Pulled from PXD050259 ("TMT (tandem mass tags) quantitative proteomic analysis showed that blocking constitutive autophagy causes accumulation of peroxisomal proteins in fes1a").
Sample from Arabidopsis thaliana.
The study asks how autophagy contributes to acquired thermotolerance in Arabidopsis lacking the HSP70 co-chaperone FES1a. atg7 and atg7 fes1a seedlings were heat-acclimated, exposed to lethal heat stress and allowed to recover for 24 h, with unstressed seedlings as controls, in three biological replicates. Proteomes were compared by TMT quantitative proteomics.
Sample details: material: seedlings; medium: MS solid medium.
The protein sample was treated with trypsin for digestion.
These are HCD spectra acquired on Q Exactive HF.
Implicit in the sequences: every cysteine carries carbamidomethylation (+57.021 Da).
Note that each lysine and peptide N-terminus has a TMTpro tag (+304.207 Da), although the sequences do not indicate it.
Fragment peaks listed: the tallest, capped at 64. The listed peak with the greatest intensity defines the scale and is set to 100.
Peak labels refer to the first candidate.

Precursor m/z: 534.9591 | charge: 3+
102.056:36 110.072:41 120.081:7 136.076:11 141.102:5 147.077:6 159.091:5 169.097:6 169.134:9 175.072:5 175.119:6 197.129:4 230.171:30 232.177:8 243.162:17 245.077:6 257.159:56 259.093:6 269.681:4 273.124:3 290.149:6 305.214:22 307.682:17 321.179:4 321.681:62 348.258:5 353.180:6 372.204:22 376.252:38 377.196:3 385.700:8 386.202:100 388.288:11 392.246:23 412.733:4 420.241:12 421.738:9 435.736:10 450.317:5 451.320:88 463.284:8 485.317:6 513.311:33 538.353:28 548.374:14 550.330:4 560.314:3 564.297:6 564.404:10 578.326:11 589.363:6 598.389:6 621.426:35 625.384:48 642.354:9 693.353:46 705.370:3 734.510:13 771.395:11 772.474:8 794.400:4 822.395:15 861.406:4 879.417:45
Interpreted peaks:
y(1): 451.320
y(2): 538.353
y(2)++: 269.681
y(3): 625.384
b(1): 392.246
b(2): 578.326
b(3): 693.353
b(4): 822.395
b(5): 879.417
b(2)-H2O: 560.314
b(5)-H2O: 861.406
a(2): 550.330
a(4): 794.400
Imm-E: 102.056
Imm-W: 159.091
intact tag: 305.214
Proposed peptide: SWDEGVSSK
ID confidence: high, 99%
Could also be: none in contention
Elemental formula: C58[13C]14H113N13[15N]4O23; Monoisotopic mass: 1601.8546 Da; Cleavages seen: 8 of 8; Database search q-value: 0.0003; Neutral mass: 1601.855 Da
Probable co-eluting peptide: AHEEVLGLK [z=3] - b(2) 513.311, y(2) 564.404, y(3) 621.426, b(3) 642.354, y(4) 734.510, b(4) 771.395